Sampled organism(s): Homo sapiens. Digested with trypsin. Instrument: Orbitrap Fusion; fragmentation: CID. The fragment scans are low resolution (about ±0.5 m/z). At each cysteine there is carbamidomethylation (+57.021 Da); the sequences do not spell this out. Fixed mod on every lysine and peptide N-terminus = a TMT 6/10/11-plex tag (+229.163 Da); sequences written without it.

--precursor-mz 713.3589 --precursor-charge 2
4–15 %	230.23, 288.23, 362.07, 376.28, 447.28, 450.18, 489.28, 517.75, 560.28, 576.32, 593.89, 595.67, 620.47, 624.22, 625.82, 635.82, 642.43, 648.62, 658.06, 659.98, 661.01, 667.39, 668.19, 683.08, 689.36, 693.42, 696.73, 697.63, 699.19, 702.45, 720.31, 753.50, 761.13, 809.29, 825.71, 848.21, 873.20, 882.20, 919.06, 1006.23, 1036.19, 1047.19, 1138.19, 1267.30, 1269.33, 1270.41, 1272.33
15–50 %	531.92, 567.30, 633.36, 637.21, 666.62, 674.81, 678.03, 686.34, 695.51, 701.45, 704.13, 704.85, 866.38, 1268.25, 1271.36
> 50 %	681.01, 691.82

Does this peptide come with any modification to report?
No reportable modification.

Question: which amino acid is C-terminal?
That is arginine (R).

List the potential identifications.
CGLGGSSAQGFR, 99%

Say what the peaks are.
- b2, 447.28
- y4-H2O, 489.28
- b3, 560.28
- parent-H2O^2, 704.13
- y8, 809.29
- b7, 848.21
- y9, 866.38

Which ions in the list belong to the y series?
y8 and y9.

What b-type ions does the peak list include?
b2, b3 and b7.

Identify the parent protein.
Keratin, type I cytoskeletal 24 (KRT24, Q2M2I5), residues 33 to 44.